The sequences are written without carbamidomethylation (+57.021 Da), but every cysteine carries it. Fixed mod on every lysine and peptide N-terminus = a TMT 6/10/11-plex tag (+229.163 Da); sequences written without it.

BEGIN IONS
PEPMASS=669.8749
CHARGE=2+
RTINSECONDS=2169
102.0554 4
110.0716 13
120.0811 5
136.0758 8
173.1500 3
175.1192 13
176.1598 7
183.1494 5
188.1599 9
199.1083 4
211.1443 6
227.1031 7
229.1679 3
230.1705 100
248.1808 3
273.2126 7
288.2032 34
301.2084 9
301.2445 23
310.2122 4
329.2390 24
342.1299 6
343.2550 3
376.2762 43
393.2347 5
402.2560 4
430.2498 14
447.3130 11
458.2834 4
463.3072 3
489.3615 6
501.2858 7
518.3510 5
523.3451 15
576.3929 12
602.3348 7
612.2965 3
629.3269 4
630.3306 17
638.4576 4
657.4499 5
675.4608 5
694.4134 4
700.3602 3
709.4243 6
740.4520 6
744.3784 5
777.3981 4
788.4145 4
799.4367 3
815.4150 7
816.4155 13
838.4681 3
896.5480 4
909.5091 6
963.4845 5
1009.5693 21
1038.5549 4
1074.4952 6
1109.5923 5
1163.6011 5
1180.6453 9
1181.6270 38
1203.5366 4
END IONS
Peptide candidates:
1) AEAEWFK | 0.99
PTMs: only the fixed ones; Molecular formula: C58[13C]8H97N11[15N]2O16; Bond coverage: 6 of 6; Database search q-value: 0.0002; Protein's organism: Homo sapiens; Observed mass: 1337.735 Da
Assignments:
* 102.0554 = E immonium
* 120.0811 = F immonium
* 230.1705 = tag ion
* 273.2126 = a1
* 301.2084 = b1
* 376.2762 = y1
* 402.2560 = a2
* 430.2498 = b2
* 501.2858 = b3
* 523.3451 = y2
* 602.3348 = a4
* 630.3306 = b4
* 709.4243 = y3
* 788.4145 = a5
* 816.4155 = b5
* 838.4681 = y4
* 909.5091 = y5
* 963.4845 = b6
* 1038.5549 = y6

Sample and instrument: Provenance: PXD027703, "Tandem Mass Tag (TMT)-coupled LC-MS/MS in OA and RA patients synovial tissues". The sample under study is from Homo sapiens. Recorded for this sample: run type: fraction series; material: synovial tissue; mixed groups: rheumatoid arthritis pools and osteoarthritis pools; extract: high pH reversed-phase peptide fraction. The peptides result from digestion with trypsin. Precursors were fragmented using HCD; instrument: Q Exactive.